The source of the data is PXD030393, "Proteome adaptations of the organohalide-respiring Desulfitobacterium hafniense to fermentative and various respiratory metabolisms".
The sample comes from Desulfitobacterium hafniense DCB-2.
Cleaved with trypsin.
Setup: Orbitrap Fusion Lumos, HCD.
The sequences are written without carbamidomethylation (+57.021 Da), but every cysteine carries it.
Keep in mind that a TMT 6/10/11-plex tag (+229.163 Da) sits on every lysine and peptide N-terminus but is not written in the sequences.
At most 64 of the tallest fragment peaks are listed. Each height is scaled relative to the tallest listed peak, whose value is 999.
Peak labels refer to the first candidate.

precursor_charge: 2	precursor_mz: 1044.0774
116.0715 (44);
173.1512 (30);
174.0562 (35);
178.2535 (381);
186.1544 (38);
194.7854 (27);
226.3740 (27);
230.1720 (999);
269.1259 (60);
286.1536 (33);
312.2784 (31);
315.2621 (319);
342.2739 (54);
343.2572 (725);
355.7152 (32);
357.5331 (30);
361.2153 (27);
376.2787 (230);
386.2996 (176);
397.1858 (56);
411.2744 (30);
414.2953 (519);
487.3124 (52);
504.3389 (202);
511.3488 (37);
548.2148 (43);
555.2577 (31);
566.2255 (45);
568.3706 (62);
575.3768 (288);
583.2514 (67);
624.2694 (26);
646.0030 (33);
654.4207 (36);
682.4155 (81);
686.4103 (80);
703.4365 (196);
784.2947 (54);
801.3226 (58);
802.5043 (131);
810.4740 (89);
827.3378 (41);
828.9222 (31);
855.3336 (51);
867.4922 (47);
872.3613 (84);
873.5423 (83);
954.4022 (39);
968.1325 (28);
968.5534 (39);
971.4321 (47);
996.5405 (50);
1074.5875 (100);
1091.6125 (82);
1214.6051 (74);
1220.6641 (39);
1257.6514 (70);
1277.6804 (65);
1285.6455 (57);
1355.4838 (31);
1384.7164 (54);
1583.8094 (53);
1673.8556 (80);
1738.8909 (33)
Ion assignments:
230.17,intact tag
269.13,int(PGN)
315.26,a1+
343.26,b1+
376.28,y1+
386.30,a2+
397.19,int(PGNQ)
414.30,b2+
487.31,y2-NH3+
504.34,y2+
511.35,b3+
568.37,b4+
575.38,y3+
583.25,int(PGNQGE)
654.42,a5+
682.42,b5+
686.41,y4-NH3+
703.44,y4+
802.50,y5+
810.47,b6+
828.92,y13-NH3++
867.49,b7+
873.54,y6+
996.54,b8+
1074.59,y7-NH3+
1091.61,y7+
1214.61,b9+
1220.66,y8+
1257.65,a10+
1277.68,y9+
1285.65,b10+
1384.72,b11+
1583.81,b13+
1673.86,y13+
Best candidate: LAPGNQGEW(diox)AVQAQK
Match probability: 0.90
Formula: C86[13C]8H149N23[15N]2O28 | Theoretical neutral mass: 2086.1213 Da | Matched intensity: 78% | Bond coverage: 14 of 14 | Protein match: Major membrane immunogen, membrane-anchored lipoprotein (Dhaf_1503, B8FP30) | Species: Desulfitobacterium hafniense